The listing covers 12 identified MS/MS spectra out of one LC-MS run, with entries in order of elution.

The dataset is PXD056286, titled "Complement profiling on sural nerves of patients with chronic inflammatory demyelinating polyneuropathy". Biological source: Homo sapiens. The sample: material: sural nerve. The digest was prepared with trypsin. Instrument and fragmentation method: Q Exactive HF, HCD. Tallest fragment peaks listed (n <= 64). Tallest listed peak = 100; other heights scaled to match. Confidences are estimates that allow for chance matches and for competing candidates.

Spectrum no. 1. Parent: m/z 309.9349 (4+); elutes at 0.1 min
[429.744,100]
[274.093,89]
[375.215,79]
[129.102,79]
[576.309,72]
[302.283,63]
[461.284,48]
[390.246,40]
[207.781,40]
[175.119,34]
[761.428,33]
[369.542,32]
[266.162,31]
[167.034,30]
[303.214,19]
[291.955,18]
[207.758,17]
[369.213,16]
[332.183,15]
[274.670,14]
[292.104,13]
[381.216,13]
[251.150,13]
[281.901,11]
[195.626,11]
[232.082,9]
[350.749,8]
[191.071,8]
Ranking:
1) LHKPGKDASKR [99%]
Chemical formula: C53H93N19O15 | Bond coverage: 9 of 10 | Measured neutral mass: 1235.710 Da
Peak labels: 429.744 = y8++, 375.215 = y10+++, 576.309 = y5+, 461.284 = y4+, 390.246 = y3+, 175.119 = y1+, 761.428 = y7+, 266.162 = int HK, 303.214 = y2+, 381.216 = y7++, 251.150 = b2+, 195.626 = y3++

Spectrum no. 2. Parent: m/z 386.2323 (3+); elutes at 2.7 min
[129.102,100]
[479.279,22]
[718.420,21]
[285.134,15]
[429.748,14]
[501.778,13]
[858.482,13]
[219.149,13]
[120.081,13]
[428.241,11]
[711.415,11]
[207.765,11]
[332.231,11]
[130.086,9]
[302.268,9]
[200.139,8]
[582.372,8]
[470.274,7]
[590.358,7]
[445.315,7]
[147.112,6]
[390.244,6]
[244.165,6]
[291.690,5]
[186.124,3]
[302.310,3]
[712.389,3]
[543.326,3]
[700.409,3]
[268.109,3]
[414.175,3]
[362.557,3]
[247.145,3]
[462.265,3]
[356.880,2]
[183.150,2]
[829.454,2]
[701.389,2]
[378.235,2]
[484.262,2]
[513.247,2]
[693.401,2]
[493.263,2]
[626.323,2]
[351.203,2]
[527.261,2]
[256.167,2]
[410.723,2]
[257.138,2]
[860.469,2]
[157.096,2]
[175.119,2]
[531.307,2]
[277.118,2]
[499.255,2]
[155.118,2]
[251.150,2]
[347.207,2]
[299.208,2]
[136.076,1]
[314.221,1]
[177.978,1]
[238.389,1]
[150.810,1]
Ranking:
1) AKVFEHIGKK [99%]
Chemical formula: C54H89N15O13 | Bond coverage: 8 of 9 | Measured neutral mass: 1155.675 Da
Peak labels: 129.102 = y1-H2O+, 479.279 = y8++, 429.748 = y7++, 858.482 = y7+, 120.081 = Imm-F, 711.415 = y6+, 332.231 = y3+, 130.086 = y1-NH3+, 200.139 = b2+, 582.372 = y5+, 470.274 = y8-H2O++, 445.315 = y4+, 147.112 = y1+, 291.690 = y5++, 543.326 = y9++, 414.175 = int FEH, 362.557 = y9+++, 513.247 = int VFEH, 693.401 = y6-H2O+, 527.261 = int FEHI, 347.207 = y6-H2O++, 299.208 = b3+, 314.221 = y3-H2O+

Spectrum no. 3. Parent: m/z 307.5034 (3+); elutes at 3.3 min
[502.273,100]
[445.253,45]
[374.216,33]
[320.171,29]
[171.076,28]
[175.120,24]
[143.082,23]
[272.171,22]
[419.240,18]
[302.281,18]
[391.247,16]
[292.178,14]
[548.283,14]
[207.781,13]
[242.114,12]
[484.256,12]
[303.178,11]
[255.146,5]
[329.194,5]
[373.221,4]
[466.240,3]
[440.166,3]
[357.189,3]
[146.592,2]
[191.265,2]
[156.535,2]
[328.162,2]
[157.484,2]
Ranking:
1) RYVETPR [99%]
Chemical formula: C40H65N13O12 | Bond coverage: 5 of 6 | Measured neutral mass: 919.488 Da
Peak labels: 320.171 = b2+, 175.120 = y1+, 272.171 = y2+, 419.240 = b3+, 391.247 = a3+, 292.178 = a2+, 548.283 = b4+, 484.256 = y4-H2O+, 255.146 = y2-NH3+, 373.221 = y3+

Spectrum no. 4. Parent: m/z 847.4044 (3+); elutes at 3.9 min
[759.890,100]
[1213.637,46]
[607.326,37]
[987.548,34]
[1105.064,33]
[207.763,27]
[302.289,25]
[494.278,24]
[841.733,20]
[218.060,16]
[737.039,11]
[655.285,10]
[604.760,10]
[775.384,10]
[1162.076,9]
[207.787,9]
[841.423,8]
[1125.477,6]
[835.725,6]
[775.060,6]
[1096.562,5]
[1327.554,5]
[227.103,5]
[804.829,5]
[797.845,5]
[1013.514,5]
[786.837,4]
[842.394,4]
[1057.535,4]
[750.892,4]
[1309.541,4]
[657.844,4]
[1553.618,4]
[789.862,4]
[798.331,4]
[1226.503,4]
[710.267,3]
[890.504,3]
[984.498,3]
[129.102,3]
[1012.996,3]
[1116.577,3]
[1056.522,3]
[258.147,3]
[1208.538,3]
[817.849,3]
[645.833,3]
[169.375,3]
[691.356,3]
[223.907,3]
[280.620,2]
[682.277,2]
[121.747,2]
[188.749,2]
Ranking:
1) GC[Carbamidomethyl]NPSGHTQSVTTPEPAKEGTKEK [99%]
Chemical formula: C104H170N32O40S | Bond coverage: 13 of 23 | Measured neutral mass: 2539.191 Da
Peak labels: 1213.637 = y11+, 607.326 = y11++, 987.548 = y9+, 1105.064 = y21++, 494.278 = y9++, 841.733 = precursor-NH3+++, 218.060 = b2+, 737.039 = y21+++, 655.285 = b13-H2O++, 604.760 = b12-H2O++, 1162.076 = y22++, 1125.477 = b11+, 1096.562 = y21-NH3++, 1327.554 = b13+, 227.103 = int PE, 1309.541 = b13-H2O+, 657.844 = y12++, 1226.503 = b12+, 710.267 = b7+, 890.504 = y8+, 984.498 = y18++, 129.102 = y1-H2O+, 1012.996 = y19++, 1116.577 = y10+, 1056.522 = y20++, 258.147 = y2-H2O+, 691.356 = y6+

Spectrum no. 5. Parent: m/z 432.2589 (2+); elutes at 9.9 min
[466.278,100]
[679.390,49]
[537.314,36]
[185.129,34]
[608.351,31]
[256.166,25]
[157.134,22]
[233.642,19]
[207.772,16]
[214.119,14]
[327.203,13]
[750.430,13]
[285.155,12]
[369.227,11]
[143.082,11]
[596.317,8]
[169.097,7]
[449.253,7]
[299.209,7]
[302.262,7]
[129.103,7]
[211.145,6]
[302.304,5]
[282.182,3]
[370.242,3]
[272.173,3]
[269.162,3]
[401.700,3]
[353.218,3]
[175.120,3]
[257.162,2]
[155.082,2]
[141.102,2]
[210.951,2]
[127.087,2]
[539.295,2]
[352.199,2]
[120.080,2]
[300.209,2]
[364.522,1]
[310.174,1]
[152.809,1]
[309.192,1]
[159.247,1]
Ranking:
1) LAAAAPPPR [99%]
Chemical formula: C39H66N12O10 | Bond coverage: 8 of 8 | Measured neutral mass: 862.503 Da
Peak labels: 466.278 = y4+, 679.390 = y7+, 537.314 = y5+, 185.129 = b2+, 608.351 = y6+, 256.166 = b3+, 157.134 = a2+, 233.642 = y4++, 214.119 = int AAA, 327.203 = b4+, 750.430 = y8+, 285.155 = int AAAA, 369.227 = y3+, 143.082 = int AA, 169.097 = int AP, 449.253 = y4-NH3+, 299.209 = a4+, 272.173 = y2+, 269.162 = y5++, 175.120 = y1+, 141.102 = int AP-CO, 352.199 = y3-NH3+, 309.192 = b4-H2O+

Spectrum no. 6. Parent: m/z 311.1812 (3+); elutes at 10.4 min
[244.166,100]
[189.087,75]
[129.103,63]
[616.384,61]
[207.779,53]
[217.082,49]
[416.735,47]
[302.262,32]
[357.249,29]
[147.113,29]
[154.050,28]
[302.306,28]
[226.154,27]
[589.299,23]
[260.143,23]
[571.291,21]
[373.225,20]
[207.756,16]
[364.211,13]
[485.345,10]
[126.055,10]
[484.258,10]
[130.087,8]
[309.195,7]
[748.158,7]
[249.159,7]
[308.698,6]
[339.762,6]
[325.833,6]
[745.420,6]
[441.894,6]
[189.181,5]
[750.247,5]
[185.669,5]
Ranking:
1) VSEMKLPK [99%]
Chemical formula: C41H74N10O12S | Bond coverage: 7 of 7 | Measured neutral mass: 930.522 Da
Peak labels: 244.166 = y2+, 129.103 = y1-H2O+, 616.384 = y5+, 416.735 = y7++, 357.249 = y3+, 147.113 = y1+, 226.154 = y2-H2O+, 373.225 = int MKL, 364.211 = y6-H2O++, 485.345 = y4+, 130.087 = y1-NH3+, 308.698 = y5++, 745.420 = y6+

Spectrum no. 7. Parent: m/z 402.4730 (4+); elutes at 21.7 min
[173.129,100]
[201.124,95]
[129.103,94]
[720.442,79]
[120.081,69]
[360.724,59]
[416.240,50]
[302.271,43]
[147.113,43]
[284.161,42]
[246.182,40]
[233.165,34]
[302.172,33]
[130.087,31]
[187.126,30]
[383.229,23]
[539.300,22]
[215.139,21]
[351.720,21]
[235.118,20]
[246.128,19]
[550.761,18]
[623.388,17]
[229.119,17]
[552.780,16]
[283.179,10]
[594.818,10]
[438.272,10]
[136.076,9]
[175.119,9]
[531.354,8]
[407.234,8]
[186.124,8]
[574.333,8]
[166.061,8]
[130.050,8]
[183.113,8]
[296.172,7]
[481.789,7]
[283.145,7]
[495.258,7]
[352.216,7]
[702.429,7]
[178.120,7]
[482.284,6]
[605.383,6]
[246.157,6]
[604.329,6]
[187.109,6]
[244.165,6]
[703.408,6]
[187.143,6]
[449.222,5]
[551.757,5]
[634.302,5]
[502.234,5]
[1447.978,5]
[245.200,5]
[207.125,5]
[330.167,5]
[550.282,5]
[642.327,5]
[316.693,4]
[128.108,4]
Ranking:
1) TVTVEDLEPGKKYK [99%]
Chemical formula: C72H119N17O24 | Bond coverage: 8 of 13 | Measured neutral mass: 1605.863 Da
Peak labels: 173.129 = a2+, 201.124 = b2+, 129.103 = y1-H2O+, 720.442 = y6+, 360.724 = y6++, 416.240 = y7-H2O++, 147.113 = y1+, 284.161 = b3-H2O+, 302.172 = b3+, 130.087 = y1-NH3+, 383.229 = b4-H2O+, 539.300 = y9++, 623.388 = y5+, 229.119 = int VE, 283.179 = int PGK, 594.818 = y10-H2O++, 438.272 = y3+, 136.076 = Imm-Y, 186.124 = int GK, 574.333 = int PGKKY, 183.113 = b2-H2O+, 481.789 = y8++, 330.167 = int TVE

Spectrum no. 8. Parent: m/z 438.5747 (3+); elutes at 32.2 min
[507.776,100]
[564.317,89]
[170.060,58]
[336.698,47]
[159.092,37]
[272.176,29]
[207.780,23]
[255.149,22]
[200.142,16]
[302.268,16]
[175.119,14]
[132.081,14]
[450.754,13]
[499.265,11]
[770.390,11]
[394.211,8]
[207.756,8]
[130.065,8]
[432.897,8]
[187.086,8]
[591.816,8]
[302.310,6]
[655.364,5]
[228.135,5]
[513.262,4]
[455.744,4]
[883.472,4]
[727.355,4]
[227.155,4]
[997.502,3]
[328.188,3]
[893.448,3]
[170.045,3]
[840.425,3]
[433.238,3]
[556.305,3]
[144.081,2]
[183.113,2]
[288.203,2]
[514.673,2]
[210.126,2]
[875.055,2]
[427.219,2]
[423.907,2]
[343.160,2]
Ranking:
1) WINLDNNRIR [99%]
Chemical formula: C57H92N20O16 | Bond coverage: 7 of 9 | Measured neutral mass: 1312.702 Da
Peak labels: 507.776 = y8++, 564.317 = y9++, 336.698 = y5++, 159.092 = Imm-W, 272.176 = a2+, 175.119 = y1+, 450.754 = y7++, 499.265 = y8-NH3++, 770.390 = y6-NH3+, 394.211 = y6++, 432.897 = precursor-NH3+++, 655.364 = y5-NH3+, 228.135 = int IN, 883.472 = y7-NH3+, 328.188 = y5-NH3++, 288.203 = y2+, 343.160 = int NLD

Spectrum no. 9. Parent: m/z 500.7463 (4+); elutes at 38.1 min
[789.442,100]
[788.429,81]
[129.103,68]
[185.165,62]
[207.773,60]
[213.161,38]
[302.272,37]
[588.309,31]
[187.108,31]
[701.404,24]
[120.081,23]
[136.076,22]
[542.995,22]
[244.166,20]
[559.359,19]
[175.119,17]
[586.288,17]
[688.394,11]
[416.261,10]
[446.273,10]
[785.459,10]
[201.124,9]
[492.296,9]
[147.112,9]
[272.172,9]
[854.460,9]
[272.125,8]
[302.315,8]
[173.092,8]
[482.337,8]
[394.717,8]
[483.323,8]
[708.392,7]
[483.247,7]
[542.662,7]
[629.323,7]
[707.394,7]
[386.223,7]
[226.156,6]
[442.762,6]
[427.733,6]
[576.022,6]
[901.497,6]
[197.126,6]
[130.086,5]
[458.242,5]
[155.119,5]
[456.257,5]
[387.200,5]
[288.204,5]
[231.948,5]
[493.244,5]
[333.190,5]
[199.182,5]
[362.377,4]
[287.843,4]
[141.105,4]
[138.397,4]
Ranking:
1) ATKAEQAEGMEFGFKMPK [90%]
Chemical formula: C88H138N22O27S2 | Bond coverage: 7 of 17 | Measured neutral mass: 1998.956 Da
Peak labels: 129.103 = y1-H2O+, 120.081 = Imm-F, 244.166 = y2+, 586.288 = y10++, 147.112 = y1+, 854.460 = y7+, 173.092 = b2+, 483.247 = b5-H2O+, 629.323 = b6+, 707.394 = y6+, 226.156 = y2-H2O+, 427.733 = y7++, 130.086 = y1-NH3+

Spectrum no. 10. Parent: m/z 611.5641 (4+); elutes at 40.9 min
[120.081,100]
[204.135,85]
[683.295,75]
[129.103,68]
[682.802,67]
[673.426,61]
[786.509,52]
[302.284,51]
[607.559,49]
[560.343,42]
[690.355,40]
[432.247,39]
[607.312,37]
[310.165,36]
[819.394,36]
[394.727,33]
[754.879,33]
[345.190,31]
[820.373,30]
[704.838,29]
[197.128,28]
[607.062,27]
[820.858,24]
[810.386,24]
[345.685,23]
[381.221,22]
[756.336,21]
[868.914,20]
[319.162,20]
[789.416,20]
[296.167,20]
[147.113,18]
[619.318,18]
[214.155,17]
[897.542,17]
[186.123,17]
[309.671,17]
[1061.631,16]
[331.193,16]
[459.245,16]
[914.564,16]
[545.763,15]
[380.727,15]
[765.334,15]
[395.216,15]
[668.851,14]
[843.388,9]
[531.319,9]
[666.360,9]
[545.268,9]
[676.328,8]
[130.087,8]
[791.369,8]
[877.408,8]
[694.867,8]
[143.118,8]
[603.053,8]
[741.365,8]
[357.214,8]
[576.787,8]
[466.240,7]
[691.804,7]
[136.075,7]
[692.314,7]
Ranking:
1) QLKEHAVEGDC[Carbamidomethyl]DFQLLKLDGK [99%]
Chemical formula: C106H171N29O35S | Bond coverage: 12 of 20 | Measured neutral mass: 2442.227 Da
Peak labels: 120.081 = Imm-F, 204.135 = y2+, 683.295 = b12-NH3++, 129.103 = y1-H2O+, 682.802 = b12-H2O++, 673.426 = y6+, 786.509 = y7+, 607.559 = precursor-NH3++++ M+1, 560.343 = y5+, 690.355 = b6-NH3+, 432.247 = y4+, 607.312 = precursor-NH3++++, 310.165 = b5-NH3++, 819.394 = y14++, 394.727 = b7-H2O++, 754.879 = y13++, 345.190 = b6-H2O++, 820.373 = b14-H2O++, 607.062 = precursor-H2O++++, 820.858 = b14-NH3++, 810.386 = y14-H2O++, 345.685 = b6-NH3++, 756.336 = b13-H2O++, 319.162 = y3+, 789.416 = b7-NH3+, 147.113 = y1+, 619.318 = b5-NH3+, 214.155 = a2+, 897.542 = y8-NH3+, 186.123 = y2-H2O+, 309.671 = b5-H2O++, 1061.631 = y9+, 459.245 = b8-H2O++, 914.564 = y8+, 545.763 = b10-NH3++, 765.334 = b13++, 395.216 = b7-NH3++, 668.851 = y11++, 531.319 = y9++, 545.268 = b10-H2O++, 130.087 = y1-NH3+, 877.408 = b15-NH3++, 357.214 = int KLD, 466.240 = int KEHA, 691.804 = b12++

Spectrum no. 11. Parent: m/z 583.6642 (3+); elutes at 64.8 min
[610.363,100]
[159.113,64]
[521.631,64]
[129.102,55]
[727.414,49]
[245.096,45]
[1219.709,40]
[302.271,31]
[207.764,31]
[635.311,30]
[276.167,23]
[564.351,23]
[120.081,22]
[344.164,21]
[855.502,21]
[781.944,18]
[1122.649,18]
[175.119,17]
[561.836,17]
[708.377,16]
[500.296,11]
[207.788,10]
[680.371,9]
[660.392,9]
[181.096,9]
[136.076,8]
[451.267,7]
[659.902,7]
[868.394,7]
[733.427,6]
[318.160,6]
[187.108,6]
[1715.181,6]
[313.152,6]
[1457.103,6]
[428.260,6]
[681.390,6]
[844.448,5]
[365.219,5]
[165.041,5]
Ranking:
1) SVPM[Oxidation]VPPGIKYLYLR [99%]
Chemical formula: C83H133N19O20S | Bond coverage: 9 of 14 | Measured neutral mass: 1747.971 Da
Peak labels: 610.363 = y10++, 159.113 = a2+, 521.631 = y13+++, 727.414 = y5+, 245.096 = int PM[Oxidation], 1219.709 = y10+, 564.351 = y4+, 344.164 = int VPM[Oxidation], 855.502 = y6+, 781.944 = y13++, 175.119 = y1+, 561.836 = y9++, 136.076 = Imm-Y, 451.267 = y3+, 659.902 = y11++, 187.108 = b2+, 428.260 = y6++, 365.219 = int PPGI

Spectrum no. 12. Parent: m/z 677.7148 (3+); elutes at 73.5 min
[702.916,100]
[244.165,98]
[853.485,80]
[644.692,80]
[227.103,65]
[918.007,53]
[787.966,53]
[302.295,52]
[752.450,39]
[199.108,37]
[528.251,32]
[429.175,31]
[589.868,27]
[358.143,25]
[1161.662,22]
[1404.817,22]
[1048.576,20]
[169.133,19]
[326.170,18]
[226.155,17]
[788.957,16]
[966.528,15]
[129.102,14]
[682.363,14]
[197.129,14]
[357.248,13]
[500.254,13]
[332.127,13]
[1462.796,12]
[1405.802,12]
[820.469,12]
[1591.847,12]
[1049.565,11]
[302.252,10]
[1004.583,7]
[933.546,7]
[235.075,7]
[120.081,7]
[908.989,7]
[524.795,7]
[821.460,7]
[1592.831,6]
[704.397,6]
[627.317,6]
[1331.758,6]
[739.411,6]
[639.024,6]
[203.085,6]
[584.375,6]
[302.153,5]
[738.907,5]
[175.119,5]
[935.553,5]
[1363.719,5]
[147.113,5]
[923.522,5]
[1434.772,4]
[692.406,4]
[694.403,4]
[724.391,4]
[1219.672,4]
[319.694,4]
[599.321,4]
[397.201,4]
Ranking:
1) VPEMAVPEVRLPEVQLPK [99%]
Chemical formula: C92H155N23O26S | Bond coverage: 11 of 17 | Measured neutral mass: 2030.123 Da
Peak labels: 702.916 = y12++, 244.165 = y2+, 853.485 = y15++, 644.692 = y17+++, 227.103 = int PE, 918.007 = y16++, 787.966 = y14++, 752.450 = y13++, 199.108 = int PE-CO, 528.251 = b5+, 589.868 = y10++, 358.143 = int PEM, 1404.817 = y12+, 169.133 = a2+, 326.170 = b3+, 226.155 = y2-H2O+, 966.528 = y17++, 129.102 = y1-H2O+, 197.129 = b2+, 357.248 = y3+, 500.254 = a5+, 332.127 = int EMA, 908.989 = y16-H2O++, 627.317 = b6+, 203.085 = int MA, 584.375 = y5+, 302.153 = int MAV, 147.113 = y1+, 692.406 = int PEVRLP, 694.403 = y12-NH3++, 724.391 = b13++, 599.321 = a6+